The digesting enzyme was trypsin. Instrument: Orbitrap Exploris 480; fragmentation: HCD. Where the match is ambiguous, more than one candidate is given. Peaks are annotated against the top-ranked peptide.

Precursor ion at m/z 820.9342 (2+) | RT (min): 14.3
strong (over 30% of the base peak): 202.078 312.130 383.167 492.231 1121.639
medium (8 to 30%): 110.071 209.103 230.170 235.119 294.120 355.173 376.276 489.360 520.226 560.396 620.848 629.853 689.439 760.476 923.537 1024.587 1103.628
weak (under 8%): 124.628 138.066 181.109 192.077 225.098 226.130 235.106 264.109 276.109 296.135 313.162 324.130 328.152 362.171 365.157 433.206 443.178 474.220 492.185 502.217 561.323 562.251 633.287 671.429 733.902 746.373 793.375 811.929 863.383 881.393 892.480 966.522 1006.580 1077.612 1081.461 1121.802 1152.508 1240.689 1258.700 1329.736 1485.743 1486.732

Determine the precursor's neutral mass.
The calculation (m/z − 1.00728) × 2 returns 1639.854 Da.

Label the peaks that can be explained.
- 110.07: imm H
- 181.11: int HA-CO
- 209.10: int HA
- 225.10: int SH
- 230.17: cleaved tag
- 235.11: int YA
- 235.12: int HP
- 294.12: b3-H2O
- 296.14: int SHA
- 312.13: b3
- 355.17: a4
- 362.17: int PTY
- 365.16: b4-H2O
- 376.28: y1
- 383.17: b4
- 433.21: int PTYA
- 489.36: y2
- 492.23: a5
- 502.22: b5-H2O
- 520.23: b5
- 560.40: y3
- 561.32: y8^2+
- 562.25: int PTYAE
- 620.85: y9-H2O^2+
- 629.85: y9^2+
- 633.29: int PTYAEA
- 671.43: y4-H2O
- 689.44: y4
- 733.90: y11^2+
- 760.48: y5
- 811.93: prec-H2O^2+
- 863.38: b8-H2O
- 881.39: b8
- 923.54: y6
- 1006.58: y7-H2O
- 1024.59: y7
- 1081.46: b10
- 1103.63: y8-H2O
- 1121.64: y8
- 1152.51: b11
- 1240.69: y9-H2O
- 1258.70: y9
- 1329.74: y10

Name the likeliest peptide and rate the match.
SSHAHPTYAEAIK(tmt)
Match confidence: confident

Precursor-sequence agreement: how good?
The deviation from the calculated m/z of 820.9333 is +1.1 ppm.